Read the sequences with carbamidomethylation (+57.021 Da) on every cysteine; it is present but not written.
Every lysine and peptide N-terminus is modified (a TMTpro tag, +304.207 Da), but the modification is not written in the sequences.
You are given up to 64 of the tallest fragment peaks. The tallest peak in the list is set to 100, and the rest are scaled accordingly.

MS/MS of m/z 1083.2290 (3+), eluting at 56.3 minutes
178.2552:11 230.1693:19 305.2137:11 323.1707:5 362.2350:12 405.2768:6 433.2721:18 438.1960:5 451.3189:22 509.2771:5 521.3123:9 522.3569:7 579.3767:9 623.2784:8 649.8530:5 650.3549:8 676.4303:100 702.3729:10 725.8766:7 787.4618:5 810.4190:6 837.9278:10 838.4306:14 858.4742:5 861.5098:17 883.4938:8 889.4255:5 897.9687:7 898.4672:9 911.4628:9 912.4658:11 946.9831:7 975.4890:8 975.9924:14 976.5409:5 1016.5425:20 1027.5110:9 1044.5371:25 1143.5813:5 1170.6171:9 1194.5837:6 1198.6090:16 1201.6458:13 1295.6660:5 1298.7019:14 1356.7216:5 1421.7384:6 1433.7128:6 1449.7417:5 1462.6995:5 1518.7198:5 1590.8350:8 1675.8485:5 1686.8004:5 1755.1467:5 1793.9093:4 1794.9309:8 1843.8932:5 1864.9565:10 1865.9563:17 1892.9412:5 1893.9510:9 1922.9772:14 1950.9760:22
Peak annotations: y4+ at 676.4303, b8+ at 1044.5371, y1+ at 451.3189, a8+ at 1016.5425, b2+ at 433.2721, a18+ 13C at 1865.9563, y6+ at 861.5098, b10+ at 1198.6090, b16++ 13C at 838.4306, y11+ at 1298.7019, b19++ 13C at 975.9924, y10+ at 1201.6458, b1+ at 362.2350, cleaved tag at 305.2137, b5+ at 702.3729, b16++ at 837.9278, a18+ at 1864.9565, b8-NH3+ at 1027.5110, b18+ 13C at 1893.9510, y3+ at 579.3767, b17++ at 911.4628, b7-NH3+ at 898.4672, a10+ at 1170.6171, b19++ at 975.4890, y11++ 13C at 650.3549, b18++ at 946.9831, y2+ at 522.3569, a2+ at 405.2768, a13+ at 1421.7384, y5-NH3+ at 787.4618, b6+ at 858.4742, internal PPGAD at 438.1960, b13+ at 1449.7417, b18+ at 1892.9412, b11+ at 1295.6660, y11++ at 649.8530, y7+ at 976.5409, internal PGPA at 323.1707
First choice: GAPGDRGEPGPPGPAGFAGPPGADGQPGAK, probability 99%
PTMs: only the fixed ones | Calculated mass: 3246.6667 Da | Share of listed intensity explained: 70% | Neutral mass: 3246.665 Da | Residues the ladder does not order: P3-D5, G7-E8, P9-G10, P12-G13, P14-G16, P21-A23, G25-Q26

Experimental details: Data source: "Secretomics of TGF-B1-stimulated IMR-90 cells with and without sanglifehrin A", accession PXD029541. The biological source of the sample is Homo sapiens. Digestion: trypsin.